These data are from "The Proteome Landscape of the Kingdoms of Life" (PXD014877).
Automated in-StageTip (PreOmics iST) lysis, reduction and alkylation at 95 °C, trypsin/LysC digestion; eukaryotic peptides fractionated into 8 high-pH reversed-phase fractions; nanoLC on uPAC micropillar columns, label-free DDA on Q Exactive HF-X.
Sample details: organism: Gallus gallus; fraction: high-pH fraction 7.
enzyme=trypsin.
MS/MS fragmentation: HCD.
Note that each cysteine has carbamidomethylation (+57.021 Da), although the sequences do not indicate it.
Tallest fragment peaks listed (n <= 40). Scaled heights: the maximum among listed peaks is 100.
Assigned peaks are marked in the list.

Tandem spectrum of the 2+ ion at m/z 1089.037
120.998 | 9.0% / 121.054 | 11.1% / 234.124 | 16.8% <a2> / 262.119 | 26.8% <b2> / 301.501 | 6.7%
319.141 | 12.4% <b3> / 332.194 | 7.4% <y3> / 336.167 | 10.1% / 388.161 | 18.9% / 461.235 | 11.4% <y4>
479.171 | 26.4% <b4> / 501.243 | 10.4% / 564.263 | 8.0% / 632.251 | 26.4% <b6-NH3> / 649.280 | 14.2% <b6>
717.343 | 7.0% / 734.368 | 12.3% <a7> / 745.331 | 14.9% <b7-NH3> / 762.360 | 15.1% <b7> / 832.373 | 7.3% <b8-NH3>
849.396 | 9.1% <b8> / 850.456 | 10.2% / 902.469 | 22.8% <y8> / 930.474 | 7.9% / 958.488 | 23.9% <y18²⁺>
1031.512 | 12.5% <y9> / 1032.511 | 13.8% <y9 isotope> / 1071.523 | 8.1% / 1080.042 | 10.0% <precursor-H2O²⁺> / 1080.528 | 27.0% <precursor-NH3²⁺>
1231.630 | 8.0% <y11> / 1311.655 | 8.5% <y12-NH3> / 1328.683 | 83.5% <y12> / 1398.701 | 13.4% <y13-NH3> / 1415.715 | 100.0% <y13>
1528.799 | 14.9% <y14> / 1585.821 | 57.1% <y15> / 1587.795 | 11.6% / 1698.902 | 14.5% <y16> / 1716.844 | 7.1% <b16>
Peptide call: NFGCLGISPSLEGLRDENAK
Assignment confidence: 0.99
Mods: only the fixed ones
Elemental formula: C92H149N27O32S
Calculated monoisotopic mass: 2176.0583 Da
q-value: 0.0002
Neutral mass: 2176.059 Da